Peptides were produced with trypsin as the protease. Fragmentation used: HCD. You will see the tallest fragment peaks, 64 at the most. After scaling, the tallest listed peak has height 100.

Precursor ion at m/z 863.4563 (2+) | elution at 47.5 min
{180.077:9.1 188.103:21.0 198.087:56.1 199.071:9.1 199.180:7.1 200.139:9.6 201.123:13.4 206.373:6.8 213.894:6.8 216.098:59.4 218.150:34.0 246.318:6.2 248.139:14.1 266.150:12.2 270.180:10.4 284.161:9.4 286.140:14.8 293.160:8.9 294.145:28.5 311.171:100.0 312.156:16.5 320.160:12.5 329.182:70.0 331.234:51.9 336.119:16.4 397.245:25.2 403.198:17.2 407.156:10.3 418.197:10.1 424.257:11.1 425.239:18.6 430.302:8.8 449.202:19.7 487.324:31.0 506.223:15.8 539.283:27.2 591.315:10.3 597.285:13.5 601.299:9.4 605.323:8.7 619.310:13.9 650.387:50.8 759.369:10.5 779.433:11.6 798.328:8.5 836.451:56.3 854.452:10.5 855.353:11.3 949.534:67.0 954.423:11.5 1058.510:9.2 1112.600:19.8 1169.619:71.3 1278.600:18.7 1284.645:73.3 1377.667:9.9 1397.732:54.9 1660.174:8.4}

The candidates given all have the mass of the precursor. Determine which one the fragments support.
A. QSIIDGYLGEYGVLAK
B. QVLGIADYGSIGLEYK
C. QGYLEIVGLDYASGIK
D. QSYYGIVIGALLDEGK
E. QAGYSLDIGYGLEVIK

A - QSIIDGYLGEYGVLAK. b and y ions that find a matching peak: 14 for A, 0 for B, 0 for C, 1 for D and 0 for E.

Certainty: 99%
Ions assigned: a2 188.103; b2-H2O 198.087; b2-NH3 199.071; y2-H2O 200.139; y2-NH3 201.123; b2 216.098; y2 218.150; internal-GVL 270.180; internal-IDG 286.140; b3-H2O 311.171; b3-NH3 312.156; internal-YGV 320.160; b3 329.182; y3 331.234; internal-DGY 336.119; internal-GEYG 407.156; b4-H2O 424.257; b4-NH3 425.239; y4 430.302; internal-IDGY 449.202; y5 487.324; b5-H2O 539.283; b6-NH3 597.285; y6 650.387; b7-H2O 759.369; y7 779.433; y8 836.451; precursor-H2O²⁺ 854.452; y9 949.534; b10-H2O 1058.510; y10 1112.600; y11 1169.619; b12-H2O 1278.600; y12 1284.645; b13-H2O 1377.667; y13 1397.732